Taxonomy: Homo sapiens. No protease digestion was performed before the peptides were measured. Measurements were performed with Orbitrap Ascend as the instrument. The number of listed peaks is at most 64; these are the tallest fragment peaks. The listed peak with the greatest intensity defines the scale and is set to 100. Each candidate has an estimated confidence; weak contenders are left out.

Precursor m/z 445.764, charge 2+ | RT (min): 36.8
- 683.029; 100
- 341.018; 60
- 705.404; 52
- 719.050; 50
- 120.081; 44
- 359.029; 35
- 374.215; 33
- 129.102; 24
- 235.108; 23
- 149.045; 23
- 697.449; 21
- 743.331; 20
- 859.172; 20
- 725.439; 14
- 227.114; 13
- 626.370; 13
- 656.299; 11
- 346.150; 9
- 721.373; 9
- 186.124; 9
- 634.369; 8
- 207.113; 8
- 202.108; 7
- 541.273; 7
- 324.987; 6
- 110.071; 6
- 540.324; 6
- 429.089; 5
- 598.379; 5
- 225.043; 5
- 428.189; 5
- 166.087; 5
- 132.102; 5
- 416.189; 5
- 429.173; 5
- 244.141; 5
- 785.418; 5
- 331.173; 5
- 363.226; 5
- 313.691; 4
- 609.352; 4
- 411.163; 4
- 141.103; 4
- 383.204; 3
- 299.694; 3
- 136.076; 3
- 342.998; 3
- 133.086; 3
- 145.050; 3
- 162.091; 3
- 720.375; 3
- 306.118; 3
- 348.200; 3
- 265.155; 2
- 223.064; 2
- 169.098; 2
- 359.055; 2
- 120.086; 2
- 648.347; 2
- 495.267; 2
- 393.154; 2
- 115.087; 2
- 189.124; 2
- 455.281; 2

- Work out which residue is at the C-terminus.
  Phenylalanine, written F.

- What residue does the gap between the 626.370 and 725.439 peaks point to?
  Measured gap 99.069 versus residue mass 99.068: a match to valine (V).

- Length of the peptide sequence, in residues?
  The peptide is 9 residues long.

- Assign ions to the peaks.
  m/z 166.087: y1
m/z 265.155: y2
m/z 634.369: y6
m/z 705.404: y7
m/z 186.124: b2
m/z 626.370: b7
m/z 313.691: b7++
m/z 725.439: b8
m/z 363.226: b8++
m/z 169.098: b2-NH3
m/z 609.352: b7-NH3
m/z 598.379: a7
m/z 697.449: a8
m/z 120.081: immonium F

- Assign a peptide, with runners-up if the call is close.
  GKAGRGVVF - 90%

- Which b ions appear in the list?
  b2, b7 and b8.

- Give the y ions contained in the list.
  y1, y2, y6 and y7.